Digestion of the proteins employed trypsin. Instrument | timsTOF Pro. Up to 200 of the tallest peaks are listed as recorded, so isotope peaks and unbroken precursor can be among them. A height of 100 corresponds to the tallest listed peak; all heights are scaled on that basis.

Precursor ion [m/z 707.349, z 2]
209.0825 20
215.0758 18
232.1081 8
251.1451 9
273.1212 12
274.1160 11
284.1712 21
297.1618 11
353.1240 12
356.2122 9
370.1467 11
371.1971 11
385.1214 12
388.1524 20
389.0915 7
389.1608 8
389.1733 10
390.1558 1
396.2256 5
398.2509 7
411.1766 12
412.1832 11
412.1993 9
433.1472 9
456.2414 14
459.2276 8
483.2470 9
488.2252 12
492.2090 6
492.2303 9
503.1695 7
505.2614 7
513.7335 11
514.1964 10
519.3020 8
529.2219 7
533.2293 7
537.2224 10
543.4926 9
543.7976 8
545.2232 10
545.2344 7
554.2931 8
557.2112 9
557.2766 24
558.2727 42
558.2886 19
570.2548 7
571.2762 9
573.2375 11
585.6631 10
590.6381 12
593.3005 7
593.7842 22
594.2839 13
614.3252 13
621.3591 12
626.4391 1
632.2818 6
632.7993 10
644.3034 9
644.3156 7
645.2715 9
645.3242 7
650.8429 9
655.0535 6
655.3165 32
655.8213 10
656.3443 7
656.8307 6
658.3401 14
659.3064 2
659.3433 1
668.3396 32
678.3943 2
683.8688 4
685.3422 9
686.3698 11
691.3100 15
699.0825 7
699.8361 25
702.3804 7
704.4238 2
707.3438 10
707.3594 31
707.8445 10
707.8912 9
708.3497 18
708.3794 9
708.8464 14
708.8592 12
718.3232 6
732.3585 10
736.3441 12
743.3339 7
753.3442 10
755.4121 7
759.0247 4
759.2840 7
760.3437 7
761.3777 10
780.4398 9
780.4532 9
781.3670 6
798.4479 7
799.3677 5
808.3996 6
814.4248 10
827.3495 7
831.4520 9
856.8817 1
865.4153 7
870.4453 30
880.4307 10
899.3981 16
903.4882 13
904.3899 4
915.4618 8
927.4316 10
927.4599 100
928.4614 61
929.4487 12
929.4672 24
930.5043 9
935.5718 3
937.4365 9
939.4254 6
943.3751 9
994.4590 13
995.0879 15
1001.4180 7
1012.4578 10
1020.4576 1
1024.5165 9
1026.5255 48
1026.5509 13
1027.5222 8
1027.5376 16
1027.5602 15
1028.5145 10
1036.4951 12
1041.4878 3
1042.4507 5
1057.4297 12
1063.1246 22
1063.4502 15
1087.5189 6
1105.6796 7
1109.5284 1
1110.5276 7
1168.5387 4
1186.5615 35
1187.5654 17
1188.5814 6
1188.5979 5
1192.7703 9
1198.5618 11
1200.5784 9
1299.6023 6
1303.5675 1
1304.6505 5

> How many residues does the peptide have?
Peptide length = 12 residues.

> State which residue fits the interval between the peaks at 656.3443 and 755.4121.
Subtraction gives 99.0678, which matches the residue mass of valine (V) (99.0684).

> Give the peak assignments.
284.1712: y2, 370.1467: b3-H2O, 505.2614: y9-NH3²⁺, 557.2766: y4, 593.7842: y10²⁺, 594.2839: y10²⁺+i, 656.3443: y5, 707.3438: precursor²⁺, 707.8445: precursor²⁺+i, 755.4121: y6, 870.4453: y7, 927.4599: y8, 928.4614: y8+i, 929.4672: y8+2i, 1026.5509: y9, 1027.5602: y9+i, 1168.5387: y10-H2O, 1186.5615: y10, 1187.5654: y10+i

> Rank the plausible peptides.
NLC(cam)VGDVVC(cam)LHK
Confidence in the match: very high, 99%

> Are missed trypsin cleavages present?
No.

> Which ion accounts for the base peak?
m/z 927.4599, ion y8, the last 8 residues (GDVVCLHK), charge 1+.